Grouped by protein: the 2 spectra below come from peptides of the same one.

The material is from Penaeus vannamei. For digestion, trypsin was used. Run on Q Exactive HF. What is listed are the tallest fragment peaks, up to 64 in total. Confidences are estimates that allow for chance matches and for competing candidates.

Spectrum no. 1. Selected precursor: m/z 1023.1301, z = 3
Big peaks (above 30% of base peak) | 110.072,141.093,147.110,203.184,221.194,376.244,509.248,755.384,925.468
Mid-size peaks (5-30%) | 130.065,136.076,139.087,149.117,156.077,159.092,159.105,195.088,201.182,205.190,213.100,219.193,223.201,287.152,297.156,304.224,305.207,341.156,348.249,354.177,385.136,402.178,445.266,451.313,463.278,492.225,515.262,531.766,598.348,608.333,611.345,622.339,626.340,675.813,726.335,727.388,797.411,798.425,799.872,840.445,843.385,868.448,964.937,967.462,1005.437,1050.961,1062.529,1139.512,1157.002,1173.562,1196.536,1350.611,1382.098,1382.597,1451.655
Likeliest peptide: (+304.21)-ASYEPDGDGWSFTC(+57.02)QHGAGEC(+57.02)K(+304.21)
Conf.: 99%
Interpreted peaks: 755.38 = b4, 376.24 = b1, 925.47 = y6, 110.07 = imm(H), 159.09 = imm(W), 1062.53 = y7, 797.41 = y4, 1139.51 = b8, 463.28 = b2, 531.77 = y7 2+, 451.31 = y1, 967.46 = b6, 611.35 = y2, 1382.60 = b10, 626.34 = b3, 868.45 = y5, 1196.54 = b9, 1451.66 = y10, 726.34 = y10 2+, 1157.00 = y18 2+, 727.39 = a4, 385.14 = internal-PDGD, 445.27 = b2-H2O, 608.33 = b3-H2O, 964.94 = y14 2+, 136.08 = imm(Y), 843.39 = y12 2+, 598.35 = a3, 1050.96 = y16 2+, 348.25 = a1, 195.09 = internal-HG, 799.87 = y11 2+, 1350.61 = y9, 1173.56 = y8-NH3, 675.81 = y9 2+

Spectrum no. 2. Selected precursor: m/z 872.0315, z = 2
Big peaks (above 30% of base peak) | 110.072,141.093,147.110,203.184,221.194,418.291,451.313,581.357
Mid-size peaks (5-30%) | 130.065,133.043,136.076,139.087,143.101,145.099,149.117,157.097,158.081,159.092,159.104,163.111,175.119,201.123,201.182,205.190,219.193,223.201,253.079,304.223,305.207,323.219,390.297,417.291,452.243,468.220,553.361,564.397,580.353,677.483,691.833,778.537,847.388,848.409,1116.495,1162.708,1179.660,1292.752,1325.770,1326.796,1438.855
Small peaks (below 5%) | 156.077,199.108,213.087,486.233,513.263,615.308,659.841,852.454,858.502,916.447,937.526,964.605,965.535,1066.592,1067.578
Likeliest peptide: (+304.21)-LYPTWTILK(+304.21)
Conf.: 99%
Interpreted peaks: 418.29 = b1, 451.31 = y1, 581.36 = b2, 136.08 = imm(Y), 1162.71 = y7, 564.40 = y2, 553.36 = a2, 159.09 = imm(W), 390.30 = a1, 1325.77 = y8, 778.54 = y4, 677.48 = y3, 1292.75 = b8, 1179.66 = b7, 486.23 = internal-PTWT, 965.54 = b5, 964.61 = y5, 1066.59 = b6

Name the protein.
Gamma-interferon-inducible lysosomal thiol reductase (GILT, E5L4Q1).

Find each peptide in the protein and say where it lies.
LYPTWTILK (44-52), ASYEPDGDGWSFTCQHGAGECK (65-86).

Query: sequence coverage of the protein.
14% coverage, from 31 of 221 residues.